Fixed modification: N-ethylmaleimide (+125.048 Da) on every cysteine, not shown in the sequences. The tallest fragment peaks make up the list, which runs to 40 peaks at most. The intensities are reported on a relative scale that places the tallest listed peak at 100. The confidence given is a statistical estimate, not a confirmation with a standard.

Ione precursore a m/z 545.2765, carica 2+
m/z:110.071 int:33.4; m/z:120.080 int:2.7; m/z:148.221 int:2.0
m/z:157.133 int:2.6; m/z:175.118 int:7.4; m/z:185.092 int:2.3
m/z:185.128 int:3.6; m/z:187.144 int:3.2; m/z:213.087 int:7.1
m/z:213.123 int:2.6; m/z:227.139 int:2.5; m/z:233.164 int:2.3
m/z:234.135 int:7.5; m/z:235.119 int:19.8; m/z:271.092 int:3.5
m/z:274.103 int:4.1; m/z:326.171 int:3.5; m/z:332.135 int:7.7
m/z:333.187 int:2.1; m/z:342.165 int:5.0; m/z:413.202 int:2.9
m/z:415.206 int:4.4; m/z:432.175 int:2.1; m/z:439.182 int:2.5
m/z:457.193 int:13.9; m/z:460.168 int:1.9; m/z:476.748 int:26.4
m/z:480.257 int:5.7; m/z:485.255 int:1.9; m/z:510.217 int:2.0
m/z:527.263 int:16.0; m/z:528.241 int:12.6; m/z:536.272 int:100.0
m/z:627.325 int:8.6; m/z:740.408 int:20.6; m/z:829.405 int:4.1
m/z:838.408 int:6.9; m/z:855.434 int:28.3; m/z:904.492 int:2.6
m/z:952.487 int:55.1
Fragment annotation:
y(1)+: 175.12
y(3)+: 333.19
y(4)+: 480.26
y(5)+: 627.33
y(6)+: 740.41
y(7)+: 855.43
y(8)+: 952.49
y(8)++: 476.75
b(2)+: 235.12
y(7)-NH3+: 838.41
b(3)-H2O+: 332.14
precursor-H2O++: 536.27
internal PD-CO: 185.09
internal PD: 213.09
internal PDL: 326.17
Imm-H: 110.07
Imm-F: 120.08
Matches:
- HPDLFFASR [99%]
Modified residues: none; Matched intensity: 76%; Bond coverage: 7 of 8; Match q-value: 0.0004

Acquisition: Species listed for the study: Yarrowia lipolytica and Rhodotorula toruloides. Sample details: strain: IFO0880; material: cells; method: label-free data-dependent acquisition, Orbitrap Fusion Lumos. The proteins had been digested by trypsin. The experiment used HCD for fragmentation.